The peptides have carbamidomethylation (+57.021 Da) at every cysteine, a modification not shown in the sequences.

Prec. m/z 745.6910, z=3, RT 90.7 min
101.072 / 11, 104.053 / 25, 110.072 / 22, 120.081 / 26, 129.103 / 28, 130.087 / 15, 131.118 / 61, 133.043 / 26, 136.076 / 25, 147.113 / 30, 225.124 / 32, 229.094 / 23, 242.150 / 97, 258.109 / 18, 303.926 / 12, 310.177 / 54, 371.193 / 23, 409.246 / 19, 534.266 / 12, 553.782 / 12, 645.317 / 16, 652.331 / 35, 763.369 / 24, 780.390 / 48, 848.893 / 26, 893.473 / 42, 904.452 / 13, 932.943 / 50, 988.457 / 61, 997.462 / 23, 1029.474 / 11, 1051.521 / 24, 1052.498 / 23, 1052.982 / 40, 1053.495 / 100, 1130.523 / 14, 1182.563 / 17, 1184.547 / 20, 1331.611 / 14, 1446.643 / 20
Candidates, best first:
  IQEPAHLDFMCLQNEVYK	99%
Modified residues: only the fixed ones
Monoisotopic mass: 2234.0500 Da
Explained intensity: 85%
Bonds covered: 13 of 17
Protein's organism: Mus musculus
Labelled peaks: 101.072 [imm. Q] | 104.053 [imm. M] | 110.072 [imm. H] | 120.081 [imm. F] | 129.103 [y1-H2O] | 130.087 [y1-NH3] | 133.043 [imm. C(cam)] | 136.076 [imm. Y] | 147.113 [y1] | 225.124 [b2-NH3] | 242.150 [b2] | 258.109 [internal QE] | 310.177 [y2] | 371.193 [b3] | 409.246 [y3] | 534.266 [internal PAHLD] | 652.331 [y5] | 763.369 [y6-NH3] | 780.390 [y6] | 848.893 [y13++] | 893.473 [y7] | 904.452 [b8] | 932.943 [y15++] | 988.457 [y16-H2O++] | 997.462 [y16++] | 1051.521 [b9] | 1052.982 [y17-NH3++] | 1053.495 [y8] | 1182.563 [b10] | 1184.547 [y9] | 1331.611 [y10] | 1446.643 [y11]

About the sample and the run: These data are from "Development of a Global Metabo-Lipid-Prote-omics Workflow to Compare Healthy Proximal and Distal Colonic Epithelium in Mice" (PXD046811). The sample originates from Mus musculus. enzyme=trypsin. The mass spectrometer used was Q Exactive HF-X, with HCD as the fragmentation method.